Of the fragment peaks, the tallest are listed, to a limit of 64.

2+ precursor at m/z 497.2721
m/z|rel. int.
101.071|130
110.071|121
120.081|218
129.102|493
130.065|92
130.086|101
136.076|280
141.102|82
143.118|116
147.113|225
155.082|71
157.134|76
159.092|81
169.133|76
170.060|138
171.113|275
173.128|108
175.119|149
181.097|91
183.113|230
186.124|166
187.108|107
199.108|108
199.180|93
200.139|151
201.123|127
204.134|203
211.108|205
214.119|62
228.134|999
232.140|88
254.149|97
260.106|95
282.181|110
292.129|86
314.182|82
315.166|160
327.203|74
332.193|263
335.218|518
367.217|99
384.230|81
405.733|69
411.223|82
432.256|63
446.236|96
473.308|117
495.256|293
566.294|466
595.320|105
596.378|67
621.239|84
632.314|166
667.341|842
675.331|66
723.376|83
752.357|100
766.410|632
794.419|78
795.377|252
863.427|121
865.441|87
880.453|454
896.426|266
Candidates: {"INVTAYQGK": "secure"}
Formula: C44H72N12O14
Calculated monoisotopic mass: 992.5291 Da
Bonds covered: 8 of 8
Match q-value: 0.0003
Annotation: 228.13 b2, 667.34 y6, 766.41 y7, 129.10 y1-H2O, 566.29 y5, 880.45 y8, 495.26 y4, 136.08 Imm-Y, 332.19 y3, 183.11 int(VT-H2O), 147.11 y1, 211.11 b2-NH3, 204.13 y2, 186.12 y2-H2O, 315.17 y3-NH3, 200.14 a2, 101.07 Imm-Q, 201.12 int(VT), 863.43 y8-NH3, 173.13 int(VT-CO), 187.11 y2-NH3, 130.09 y1-NH3, 292.13 int(YQ), 411.22 b4-NH3, 314.18 y3-H2O, 327.20 b3, 214.12 int(NV)

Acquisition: Digestion of the proteins employed trypsin. Setup: Orbitrap Exploris 480, HCD.